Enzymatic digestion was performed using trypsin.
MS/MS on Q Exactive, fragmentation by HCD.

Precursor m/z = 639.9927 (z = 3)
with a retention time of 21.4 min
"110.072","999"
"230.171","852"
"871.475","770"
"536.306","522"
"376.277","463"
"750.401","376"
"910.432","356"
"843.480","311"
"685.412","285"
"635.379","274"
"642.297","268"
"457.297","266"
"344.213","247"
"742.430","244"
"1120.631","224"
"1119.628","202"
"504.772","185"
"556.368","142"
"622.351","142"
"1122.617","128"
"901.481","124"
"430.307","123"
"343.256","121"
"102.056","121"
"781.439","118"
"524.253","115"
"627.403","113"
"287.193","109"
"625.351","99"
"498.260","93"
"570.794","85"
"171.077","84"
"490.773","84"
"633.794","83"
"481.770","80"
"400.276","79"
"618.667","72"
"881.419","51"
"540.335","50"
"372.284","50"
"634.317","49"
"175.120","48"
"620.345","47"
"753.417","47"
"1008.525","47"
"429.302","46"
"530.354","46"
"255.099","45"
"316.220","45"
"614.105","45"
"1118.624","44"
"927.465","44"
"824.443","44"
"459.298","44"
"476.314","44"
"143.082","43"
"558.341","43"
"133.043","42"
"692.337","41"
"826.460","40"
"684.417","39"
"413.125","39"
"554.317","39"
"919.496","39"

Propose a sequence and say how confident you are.
[TMT6plex]-LNVEGEHC[Carbamidomethyl]DVC[Carbamidomethyl]K[TMT6plex]
Estimated probability: 99%

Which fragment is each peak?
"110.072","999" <imm(H)>
"230.171","852" <whole tag>
"871.475","770" <b6>
"536.306","522" <y2>
"376.277","463" <y1>
"750.401","376" <y4>
"910.432","356" <y5>
"843.480","311" <a6>
"685.412","285" <b4>
"635.379","274" <y3>
"642.297","268" <b9^2>
"457.297","266" <b2>
"344.213","247" <unknown>
"742.430","244" <b5>
"1120.631","224" <unknown>
"1119.628","202" <unknown>
"504.772","185" <b7^2>
"556.368","142" <b3>
"622.351","142" <unknown>
"1122.617","128" <unknown>
"901.481","124" <unknown>
"430.307","123" <unknown>
"343.256","121" <b1>
"102.056","121" <imm(E)>
"781.439","118" <unknown>
"524.253","115" <y6^2>
"627.403","113" <unknown>
"287.193","109" <unknown>
"625.351","99" <unknown>
"498.260","93" <unknown>
"570.794","85" <unknown>
"171.077","84" <unknown>
"490.773","84" <unknown>
"633.794","83" <b9-NH3^2>
"481.770","80" <unknown>
"400.276","79" <unknown>
"618.667","72" <unknown>
"881.419","51" <unknown>
"540.335","50" <unknown>
"372.284","50" <unknown>
"634.317","49" <precursor-NH3^3>
"175.120","48" <unknown>
"620.345","47" <unknown>
"753.417","47" <unknown>
"1008.525","47" <b7>
"429.302","46" <a2>
"530.354","46" <unknown>
"255.099","45" <unknown>
"316.220","45" <unknown>
"614.105","45" <unknown>
"1118.624","44" <unknown>
"927.465","44" <unknown>
"824.443","44" <unknown>
"459.298","44" <unknown>
"476.314","44" <unknown>
"143.082","43" <unknown>
"558.341","43" <unknown>
"133.043","42" <imm(C(cam))>
"692.337","41" <unknown>
"826.460","40" <unknown>
"684.417","39" <unknown>
"413.125","39" <internal-HC[Carbamidomethyl]D>
"554.317","39" <unknown>
"919.496","39" <unknown>

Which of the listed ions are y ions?
y1, y2, y3, y4, y5 and y6.